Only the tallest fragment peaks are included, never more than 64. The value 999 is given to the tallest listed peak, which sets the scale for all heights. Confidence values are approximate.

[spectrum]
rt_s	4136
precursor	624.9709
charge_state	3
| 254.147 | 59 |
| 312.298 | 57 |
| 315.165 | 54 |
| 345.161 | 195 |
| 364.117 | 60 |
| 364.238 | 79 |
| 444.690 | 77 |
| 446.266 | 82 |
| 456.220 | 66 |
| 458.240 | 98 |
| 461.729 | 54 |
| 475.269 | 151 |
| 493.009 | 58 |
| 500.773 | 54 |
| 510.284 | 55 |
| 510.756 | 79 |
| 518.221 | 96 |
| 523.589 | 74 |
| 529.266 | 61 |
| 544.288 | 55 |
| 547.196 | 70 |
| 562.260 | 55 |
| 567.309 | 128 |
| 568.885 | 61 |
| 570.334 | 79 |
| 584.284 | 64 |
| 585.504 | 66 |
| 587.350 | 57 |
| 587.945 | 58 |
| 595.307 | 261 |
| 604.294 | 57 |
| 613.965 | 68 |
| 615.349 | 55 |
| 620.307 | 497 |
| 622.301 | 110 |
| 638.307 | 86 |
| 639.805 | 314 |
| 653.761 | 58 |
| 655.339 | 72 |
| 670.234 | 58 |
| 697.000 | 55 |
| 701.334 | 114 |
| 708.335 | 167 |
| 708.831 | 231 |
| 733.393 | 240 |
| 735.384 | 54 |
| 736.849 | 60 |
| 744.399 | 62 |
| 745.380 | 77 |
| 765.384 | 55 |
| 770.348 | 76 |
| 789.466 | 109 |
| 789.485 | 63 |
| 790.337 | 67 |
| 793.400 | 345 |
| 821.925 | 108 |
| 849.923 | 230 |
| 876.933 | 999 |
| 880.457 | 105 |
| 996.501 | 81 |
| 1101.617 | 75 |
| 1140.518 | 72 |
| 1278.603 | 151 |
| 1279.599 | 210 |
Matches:
1. C(pam)GILHPGEDFLC(pam)LEGK (50%)
2. C(pam)GIIHPGEDFLC(pam)LEGK (50%)
Leucine and isoleucine cannot be told apart here.
Measured neutral mass: 1871.891 Da
Fragment ions, assuming the first:
y4: 446.266
y5: 620.307
y6: 733.393
y7: 880.457
y11: 1278.603
y11(2+): 639.805
y12(2+): 708.335
y15(2+): 849.923
b3: 345.161
b4: 458.240
b5: 595.307
b10: 1140.518
y3-H2O: 315.165
a5: 567.309
y12(2+) isotope: 708.831
y11 isotope: 1279.599

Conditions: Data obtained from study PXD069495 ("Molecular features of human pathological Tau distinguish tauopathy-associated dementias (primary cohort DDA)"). In terms of species, the sample is from Homo sapiens. Recorded for this sample: material: cerebral cortex; clinical group: Alzheimer disease; extract: sarkosyl-insoluble fraction. Digestion: trypsin. The measurements were made on timsTOF Pro.